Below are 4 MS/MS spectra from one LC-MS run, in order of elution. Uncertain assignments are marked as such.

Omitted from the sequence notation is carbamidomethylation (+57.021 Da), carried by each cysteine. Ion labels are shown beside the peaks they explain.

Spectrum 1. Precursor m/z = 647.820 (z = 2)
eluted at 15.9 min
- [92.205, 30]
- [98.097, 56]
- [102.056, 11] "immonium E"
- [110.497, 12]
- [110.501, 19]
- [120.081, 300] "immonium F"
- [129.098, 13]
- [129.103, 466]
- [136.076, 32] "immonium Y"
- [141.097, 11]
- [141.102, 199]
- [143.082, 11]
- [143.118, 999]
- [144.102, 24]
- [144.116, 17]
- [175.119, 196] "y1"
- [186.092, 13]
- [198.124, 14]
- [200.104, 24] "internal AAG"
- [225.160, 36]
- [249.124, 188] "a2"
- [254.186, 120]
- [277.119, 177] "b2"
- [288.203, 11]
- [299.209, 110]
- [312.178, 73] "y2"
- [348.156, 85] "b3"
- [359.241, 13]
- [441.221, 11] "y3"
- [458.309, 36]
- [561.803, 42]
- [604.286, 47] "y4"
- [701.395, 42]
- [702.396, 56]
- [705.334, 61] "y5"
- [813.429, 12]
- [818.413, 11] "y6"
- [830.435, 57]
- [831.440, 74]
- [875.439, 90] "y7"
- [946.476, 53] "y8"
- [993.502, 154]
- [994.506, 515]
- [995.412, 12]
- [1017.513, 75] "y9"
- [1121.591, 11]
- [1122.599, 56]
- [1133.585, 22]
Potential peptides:
1) FEAAGLTYEHR with an M+1 precursor (0.99)
Species: Sporocytophaga myxococcoides
Neutral mass: 1293.625 Da (M+1 peak)
Residues the ladder does not order: F1-E2

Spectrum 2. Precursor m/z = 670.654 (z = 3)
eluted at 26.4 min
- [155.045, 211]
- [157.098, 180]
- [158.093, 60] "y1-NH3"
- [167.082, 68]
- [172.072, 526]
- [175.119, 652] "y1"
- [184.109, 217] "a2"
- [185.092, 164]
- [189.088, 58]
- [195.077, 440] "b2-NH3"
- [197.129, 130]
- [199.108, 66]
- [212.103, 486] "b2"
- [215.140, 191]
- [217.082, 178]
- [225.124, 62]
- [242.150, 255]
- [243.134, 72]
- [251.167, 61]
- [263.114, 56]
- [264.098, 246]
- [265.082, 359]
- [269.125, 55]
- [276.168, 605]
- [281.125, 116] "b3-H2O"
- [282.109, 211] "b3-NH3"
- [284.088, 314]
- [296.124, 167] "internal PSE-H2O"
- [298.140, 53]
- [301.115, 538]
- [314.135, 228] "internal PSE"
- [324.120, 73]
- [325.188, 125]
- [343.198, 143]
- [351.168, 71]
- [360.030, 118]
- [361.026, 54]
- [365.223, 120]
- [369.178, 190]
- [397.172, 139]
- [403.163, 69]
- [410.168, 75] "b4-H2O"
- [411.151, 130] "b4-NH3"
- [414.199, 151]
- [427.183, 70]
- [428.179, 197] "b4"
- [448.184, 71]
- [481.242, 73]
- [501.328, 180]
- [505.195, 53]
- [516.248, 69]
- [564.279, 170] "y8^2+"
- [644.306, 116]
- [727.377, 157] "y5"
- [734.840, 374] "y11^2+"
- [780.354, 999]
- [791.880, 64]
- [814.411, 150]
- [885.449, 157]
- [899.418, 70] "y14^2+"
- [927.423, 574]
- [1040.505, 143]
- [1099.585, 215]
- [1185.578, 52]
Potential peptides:
1) NPSEIPEDERDYFLER with an M+1 precursor (0.90)
Species: Sporocytophaga myxococcoides
Neutral mass: 2008.940 Da (M+1 peak)
Residues the ladder does not order: N1-P2, S3-E4, P6-D8, E9-D11, Y12-E15

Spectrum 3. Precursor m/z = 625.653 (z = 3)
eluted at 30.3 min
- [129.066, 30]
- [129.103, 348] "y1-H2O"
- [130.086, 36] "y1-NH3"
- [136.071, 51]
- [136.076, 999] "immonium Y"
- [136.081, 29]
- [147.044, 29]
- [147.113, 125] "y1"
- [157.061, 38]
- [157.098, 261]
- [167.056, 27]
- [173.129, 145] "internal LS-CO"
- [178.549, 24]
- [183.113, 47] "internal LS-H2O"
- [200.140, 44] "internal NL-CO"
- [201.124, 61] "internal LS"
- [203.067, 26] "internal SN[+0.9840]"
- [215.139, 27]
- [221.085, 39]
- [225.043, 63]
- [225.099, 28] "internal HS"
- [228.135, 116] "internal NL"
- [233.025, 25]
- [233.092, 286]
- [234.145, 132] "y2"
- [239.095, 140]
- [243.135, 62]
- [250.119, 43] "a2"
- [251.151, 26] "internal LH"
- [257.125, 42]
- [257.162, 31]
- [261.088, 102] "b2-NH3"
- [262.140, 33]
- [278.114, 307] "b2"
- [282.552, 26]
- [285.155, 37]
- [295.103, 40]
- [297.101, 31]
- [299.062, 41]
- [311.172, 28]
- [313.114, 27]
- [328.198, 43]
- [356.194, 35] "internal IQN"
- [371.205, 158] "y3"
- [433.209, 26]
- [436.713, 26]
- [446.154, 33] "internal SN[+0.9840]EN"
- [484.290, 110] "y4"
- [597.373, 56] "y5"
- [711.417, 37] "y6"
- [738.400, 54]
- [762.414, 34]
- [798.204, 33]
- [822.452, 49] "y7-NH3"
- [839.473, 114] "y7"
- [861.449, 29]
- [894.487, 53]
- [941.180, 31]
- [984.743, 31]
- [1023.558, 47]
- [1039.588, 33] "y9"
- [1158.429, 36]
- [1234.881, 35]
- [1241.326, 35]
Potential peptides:
1) YNLSN[+0.9840]ENSIQNILHSK (0.45)
2) YNLSNEN[+0.9840]SIQNILHSK (0.35)
3) YNLSNENSIQNILHSK with an M+1 precursor (0.10)
Deamidation and a 13C precursor both add about 1 Da.
Species: Sporocytophaga myxococcoides
Neutral mass: 1873.937 Da

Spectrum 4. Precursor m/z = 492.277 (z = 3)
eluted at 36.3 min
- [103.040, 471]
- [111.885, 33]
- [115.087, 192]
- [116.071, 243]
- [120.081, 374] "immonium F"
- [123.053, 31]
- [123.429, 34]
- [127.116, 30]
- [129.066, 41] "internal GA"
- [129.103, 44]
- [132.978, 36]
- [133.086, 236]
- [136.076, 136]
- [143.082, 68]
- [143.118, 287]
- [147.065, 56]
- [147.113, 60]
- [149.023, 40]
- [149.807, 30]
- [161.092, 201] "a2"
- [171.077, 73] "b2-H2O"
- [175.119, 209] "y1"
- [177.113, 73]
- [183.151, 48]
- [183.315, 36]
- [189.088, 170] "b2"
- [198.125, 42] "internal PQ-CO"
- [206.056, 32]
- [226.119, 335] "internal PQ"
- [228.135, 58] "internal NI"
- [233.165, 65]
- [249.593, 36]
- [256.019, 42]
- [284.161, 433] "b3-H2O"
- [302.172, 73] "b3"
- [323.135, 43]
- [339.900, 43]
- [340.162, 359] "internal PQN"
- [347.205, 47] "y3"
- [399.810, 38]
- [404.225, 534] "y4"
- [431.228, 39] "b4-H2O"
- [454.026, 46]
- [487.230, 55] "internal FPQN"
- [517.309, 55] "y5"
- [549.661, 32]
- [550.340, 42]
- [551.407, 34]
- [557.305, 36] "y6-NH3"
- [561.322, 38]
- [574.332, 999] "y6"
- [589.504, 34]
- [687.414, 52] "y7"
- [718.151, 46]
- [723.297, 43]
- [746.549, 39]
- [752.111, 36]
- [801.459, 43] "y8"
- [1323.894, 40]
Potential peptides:
1) STLFPQNIGIGATR (0.99)
Species: Sporocytophaga myxococcoides
Neutral mass: 1473.809 Da
Residues the ladder does not order: S1-T2, F4-Q6, A12-T13

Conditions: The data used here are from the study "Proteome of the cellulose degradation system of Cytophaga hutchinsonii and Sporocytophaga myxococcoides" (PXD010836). Organisms in this study: Cytophaga hutchinsonii and Sporocytophaga myxococcoides. Cell fractionation by osmotic shock, sonication and ultracentrifugation (Triton X-100 separating inner and outer membranes); acetone precipitation; SDS-PAGE, in-gel trypsin digestion; nanoLC-MS/MS on Q Exactive Orbitrap; label-free quantification. The protease here was trypsin. Setup: Q Exactive, HCD.